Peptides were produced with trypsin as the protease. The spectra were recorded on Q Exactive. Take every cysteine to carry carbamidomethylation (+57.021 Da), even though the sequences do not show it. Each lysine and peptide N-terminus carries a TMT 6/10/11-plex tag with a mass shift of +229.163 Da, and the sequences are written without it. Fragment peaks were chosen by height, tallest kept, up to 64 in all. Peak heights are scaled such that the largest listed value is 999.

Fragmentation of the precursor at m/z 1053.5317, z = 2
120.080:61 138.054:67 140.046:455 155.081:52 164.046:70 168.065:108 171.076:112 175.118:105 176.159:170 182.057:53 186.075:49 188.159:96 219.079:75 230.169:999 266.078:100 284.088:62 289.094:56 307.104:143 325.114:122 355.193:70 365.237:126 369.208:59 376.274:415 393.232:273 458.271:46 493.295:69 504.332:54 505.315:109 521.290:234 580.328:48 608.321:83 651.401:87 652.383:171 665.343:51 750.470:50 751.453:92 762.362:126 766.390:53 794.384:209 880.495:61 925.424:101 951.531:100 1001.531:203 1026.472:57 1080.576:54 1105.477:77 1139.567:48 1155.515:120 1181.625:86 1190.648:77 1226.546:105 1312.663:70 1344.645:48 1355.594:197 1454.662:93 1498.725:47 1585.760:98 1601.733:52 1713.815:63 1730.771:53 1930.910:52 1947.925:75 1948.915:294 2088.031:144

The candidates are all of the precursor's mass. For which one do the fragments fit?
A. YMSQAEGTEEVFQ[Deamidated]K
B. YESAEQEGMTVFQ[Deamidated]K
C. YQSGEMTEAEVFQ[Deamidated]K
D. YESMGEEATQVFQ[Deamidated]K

C, sequence YQSGEMTEAEVFQ[Deamidated]K. Ion types: b and y; matched: 12 for A, 10 for B, 25 for C and 10 for D.

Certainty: 90%
Marked peaks:
imm(F)	120.080
cleaved tag	230.169
a1	365.237
y1	376.274
b1	393.232
a2	493.295
y2	505.315
b2	521.290
a3	580.328
b3	608.321
y3	652.383
b4	665.343
y4	751.453
a5	766.390
b5	794.384
y5	880.495
b6	925.424
y6	951.531
b7	1026.472
y7	1080.576
b8	1155.515
y8	1181.625
b9	1226.546
y9	1312.663
b10	1355.594
b11	1454.662
y11	1498.725
y12	1585.760
b12	1601.733
y13	1713.815
b13	1730.771